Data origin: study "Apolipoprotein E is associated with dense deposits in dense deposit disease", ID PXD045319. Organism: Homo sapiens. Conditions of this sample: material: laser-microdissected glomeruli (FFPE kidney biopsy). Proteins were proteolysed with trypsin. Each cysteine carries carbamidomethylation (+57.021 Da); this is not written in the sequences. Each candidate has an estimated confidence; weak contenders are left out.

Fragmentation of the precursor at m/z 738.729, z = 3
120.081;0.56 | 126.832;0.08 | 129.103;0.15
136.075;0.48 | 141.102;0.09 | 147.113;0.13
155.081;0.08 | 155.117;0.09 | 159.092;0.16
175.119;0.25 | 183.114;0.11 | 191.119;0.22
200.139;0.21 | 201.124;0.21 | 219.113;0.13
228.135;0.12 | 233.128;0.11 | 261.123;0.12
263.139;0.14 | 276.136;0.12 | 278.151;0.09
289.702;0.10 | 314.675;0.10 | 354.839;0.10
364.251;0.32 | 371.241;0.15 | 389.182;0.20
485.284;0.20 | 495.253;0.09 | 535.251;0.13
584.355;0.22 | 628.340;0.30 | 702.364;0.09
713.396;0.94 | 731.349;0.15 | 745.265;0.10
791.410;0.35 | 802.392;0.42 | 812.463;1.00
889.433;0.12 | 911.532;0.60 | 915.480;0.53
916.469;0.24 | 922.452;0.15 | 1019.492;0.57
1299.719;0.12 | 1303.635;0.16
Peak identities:
y1 +R 175.119
y3 +PV 371.241
y4 +N 485.284
y5 +V 584.355
y6 +E 713.396
y7 +V 812.463
y8 +V 911.532
y11 +PYQ 1299.719
b2 +AF 219.113
b6 731.349
b7 +A 802.392
b8 +L 915.480
b11 +PYQ 1303.635
a2 191.119
internal QV-28 200.139
internal QV 228.135
internal PY-28 233.128
internal PY 261.123
internal PYQ 389.182
immonium F 120.081
immonium Y 136.075
ID: AFLDFHALPYQVVEVNPVR
Assignment confidence: high
Matched intensity: 62%